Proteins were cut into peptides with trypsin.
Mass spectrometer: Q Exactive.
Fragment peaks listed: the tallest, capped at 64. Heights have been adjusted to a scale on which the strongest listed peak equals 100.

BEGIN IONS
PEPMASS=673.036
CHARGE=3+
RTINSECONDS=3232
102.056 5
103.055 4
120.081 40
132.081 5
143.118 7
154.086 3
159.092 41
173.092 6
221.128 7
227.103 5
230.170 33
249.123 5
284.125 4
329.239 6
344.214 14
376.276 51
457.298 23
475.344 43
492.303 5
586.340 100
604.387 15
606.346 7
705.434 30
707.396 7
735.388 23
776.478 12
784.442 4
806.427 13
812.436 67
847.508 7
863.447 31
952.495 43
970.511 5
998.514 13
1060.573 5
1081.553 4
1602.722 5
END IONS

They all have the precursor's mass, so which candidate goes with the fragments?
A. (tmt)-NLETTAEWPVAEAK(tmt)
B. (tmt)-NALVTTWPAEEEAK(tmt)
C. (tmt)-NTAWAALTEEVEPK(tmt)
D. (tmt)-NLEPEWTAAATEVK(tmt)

D
How many b and y ions does each candidate match? 4 for A, 2 for B, 3 for C and 11 for D.

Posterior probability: 99%
Peak annotations: imm E = 102.056, imm W = 159.092, int. TA = 173.092, int. EP = 227.103, whole tag = 230.170, b1 = 344.214, y1 = 376.276, b2 = 457.298, y2 = 475.344, b3 = 586.340, y3 = 604.387, y4 = 705.434, y5 = 776.478, a5 = 784.442, b5 = 812.436, y6 = 847.508, b6 = 998.514, b7-H2O = 1081.553
Probable co-eluting peptide: (tmt)-VYNEAGLTFT (2+), giving b2 = 492.303, b3 = 606.346, b4 = 735.388, b5 = 806.427, b6 = 863.447